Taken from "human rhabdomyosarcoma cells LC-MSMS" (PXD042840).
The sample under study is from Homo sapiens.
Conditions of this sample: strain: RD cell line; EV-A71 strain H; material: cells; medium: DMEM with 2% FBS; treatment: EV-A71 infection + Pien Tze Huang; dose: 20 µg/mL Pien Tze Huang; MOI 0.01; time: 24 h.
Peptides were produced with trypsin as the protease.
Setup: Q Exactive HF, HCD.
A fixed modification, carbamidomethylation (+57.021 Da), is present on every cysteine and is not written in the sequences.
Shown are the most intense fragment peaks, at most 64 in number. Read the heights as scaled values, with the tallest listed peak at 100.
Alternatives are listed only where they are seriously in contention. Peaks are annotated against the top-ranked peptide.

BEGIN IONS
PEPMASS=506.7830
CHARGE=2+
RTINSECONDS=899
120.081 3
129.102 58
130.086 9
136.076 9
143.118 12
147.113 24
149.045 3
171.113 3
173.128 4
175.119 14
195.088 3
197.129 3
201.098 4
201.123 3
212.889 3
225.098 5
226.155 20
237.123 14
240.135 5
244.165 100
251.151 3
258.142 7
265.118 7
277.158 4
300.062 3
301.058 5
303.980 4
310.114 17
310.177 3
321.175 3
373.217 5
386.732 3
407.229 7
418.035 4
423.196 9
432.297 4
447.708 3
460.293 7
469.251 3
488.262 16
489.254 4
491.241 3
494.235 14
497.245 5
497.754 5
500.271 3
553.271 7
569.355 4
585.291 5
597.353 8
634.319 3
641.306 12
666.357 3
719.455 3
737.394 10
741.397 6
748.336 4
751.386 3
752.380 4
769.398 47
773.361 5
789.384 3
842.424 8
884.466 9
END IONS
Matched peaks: 147.11 = y1 +K, 244.17 = y2 +P, 553.27 = y5 +HGD, 666.36 = y6 +I, 737.39 = y7 +A, 884.47 = y8 +F, 460.29 = b4, 597.35 = b5 +H, 769.40 = b7 +GD, 129.10 = y1-H2O, 130.09 = y1-NH3, 226.16 = y2-H2O, 751.39 = b7-H2O, 432.30 = a4, 569.36 = a5, 310.11 = internal HGD, 423.20 = internal IHGD, 120.08 = Imm-F
Leading candidate: KFAIHGDPK 0.99
Modified residues: none
Elemental formula: C47H73N13O12
Calculated mass: 1011.5502 Da
Mass error: +1.3 ppm
Explained intensity: 58%
Bonds covered: 7 of 8
From protein: Tubulin polymerization-promoting protein family member 3 (TPPP3, Q9BW30)
Protein positions: 16-24
Precursor neutral mass: 1011.551 Da
Order taken from the database: G6-D7